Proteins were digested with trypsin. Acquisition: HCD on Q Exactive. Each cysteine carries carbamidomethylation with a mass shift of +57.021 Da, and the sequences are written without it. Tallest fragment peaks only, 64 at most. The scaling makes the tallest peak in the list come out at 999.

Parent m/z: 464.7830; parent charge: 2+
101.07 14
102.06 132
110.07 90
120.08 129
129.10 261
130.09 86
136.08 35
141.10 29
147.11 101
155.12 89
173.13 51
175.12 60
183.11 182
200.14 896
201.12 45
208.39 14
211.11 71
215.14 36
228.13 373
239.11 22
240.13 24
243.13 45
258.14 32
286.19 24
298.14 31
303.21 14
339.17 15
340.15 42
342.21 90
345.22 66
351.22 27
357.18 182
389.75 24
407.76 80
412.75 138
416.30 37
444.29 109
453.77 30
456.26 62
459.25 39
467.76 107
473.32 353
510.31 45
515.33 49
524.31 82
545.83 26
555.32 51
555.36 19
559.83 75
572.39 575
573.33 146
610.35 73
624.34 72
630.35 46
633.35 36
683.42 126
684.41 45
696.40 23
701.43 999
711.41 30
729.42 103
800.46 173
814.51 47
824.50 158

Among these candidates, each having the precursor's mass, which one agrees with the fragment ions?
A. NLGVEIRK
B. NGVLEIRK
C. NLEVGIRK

C, which is NLEVGIRK. In terms of matched b and y ions, the counts are 8 for A, 5 for B and 11 for C.

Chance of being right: 0.99
Explained peaks: imm(E) (102.06), y1-18 (129.10), y1-17 (130.09), y1 (147.11), a2 (200.14), b2-17 (211.11), int LE-28 (215.14), b2 (228.13), int LE (243.13), y2-17 (286.19), y2 (303.21), b3-18 (339.17), b3-17 (340.15), y6-18^2 (342.21), y6^2 (351.22), b3 (357.18), y7^2 (407.76), y3 (416.30), parent-17^2 (456.26), y4 (473.32), y5-17 (555.36), y5 (572.39), y6-18 (683.42), y6 (701.43), y7 (814.51)